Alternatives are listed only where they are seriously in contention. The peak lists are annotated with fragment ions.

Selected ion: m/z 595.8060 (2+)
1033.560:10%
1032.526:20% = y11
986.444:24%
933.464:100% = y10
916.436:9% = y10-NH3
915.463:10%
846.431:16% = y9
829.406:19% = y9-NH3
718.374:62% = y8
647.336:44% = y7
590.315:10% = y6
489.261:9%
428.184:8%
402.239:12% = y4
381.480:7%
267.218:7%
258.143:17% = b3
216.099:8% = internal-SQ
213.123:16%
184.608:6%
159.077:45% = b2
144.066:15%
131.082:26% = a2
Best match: SAVSQAGTSGPTK
Confidence: almost certain, 99%
Competing matches: nothing close
Formula: C48H83N15O20; Monoisotopic mass: 1189.5939 Da; Precursor error: +3.0 ppm; Share of listed intensity explained: 77%; Measured neutral mass: 1189.597 Da; Cleavage: one end was not made by the enzyme; Order taken from the database: S1-A2, T8-S9, G10-K13

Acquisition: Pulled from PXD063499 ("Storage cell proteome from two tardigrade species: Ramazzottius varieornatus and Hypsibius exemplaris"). The study's record names Ramazzottius varieornatus and Hypsibius exemplaris. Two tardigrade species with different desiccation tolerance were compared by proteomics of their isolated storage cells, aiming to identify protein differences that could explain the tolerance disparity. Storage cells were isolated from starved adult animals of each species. Recorded for this sample: material: storage cells; treatment: starved 48 h. The enzyme used for digestion was trypsin. Instrument: Orbitrap Exploris 480 (fragmentation by HCD).